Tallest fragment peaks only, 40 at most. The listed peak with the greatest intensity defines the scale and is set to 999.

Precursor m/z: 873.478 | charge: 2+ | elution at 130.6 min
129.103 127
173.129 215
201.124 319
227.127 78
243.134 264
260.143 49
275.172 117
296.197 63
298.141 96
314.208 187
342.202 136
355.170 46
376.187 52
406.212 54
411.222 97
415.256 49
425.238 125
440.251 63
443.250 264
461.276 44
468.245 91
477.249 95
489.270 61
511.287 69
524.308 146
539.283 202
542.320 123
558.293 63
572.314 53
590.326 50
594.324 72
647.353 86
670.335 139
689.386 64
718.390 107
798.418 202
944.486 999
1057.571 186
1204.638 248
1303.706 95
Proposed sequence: SILEVFIPEAGLAMKQ, probability 99%
Chemical formula: C80H132N18O23S
Measured neutral mass: 1744.941 Da
Peaks accounted for: 173.129 [a2], 201.124 [b2], 243.134 [LE internal], 260.143 [MK internal], 275.172 [y2], 296.197 [b3-H2O], 298.141 [PEA internal], 314.208 [b3], 342.202 [LEV internal], 376.187 [EVF internal], 406.212 [y3], 411.222 [IPEA internal], 415.256 [a4], 425.238 [b4-H2O], 443.250 [b4], 468.245 [PEAGL internal], 477.249 [y4], 489.270 [LEVF internal], 524.308 [b5-H2O], 539.283 [PEAGLA internal], 542.320 [b5], 647.353 [y6], 689.386 [b6], 718.390 [y7], 944.486 [y9], 1057.571 [y10], 1204.638 [y11], 1303.706 [y12]

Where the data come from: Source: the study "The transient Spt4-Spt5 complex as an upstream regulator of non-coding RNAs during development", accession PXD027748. The sample was taken from Paramecium tetraurelia. The proteins had been digested by trypsin. Acquired on Q Exactive.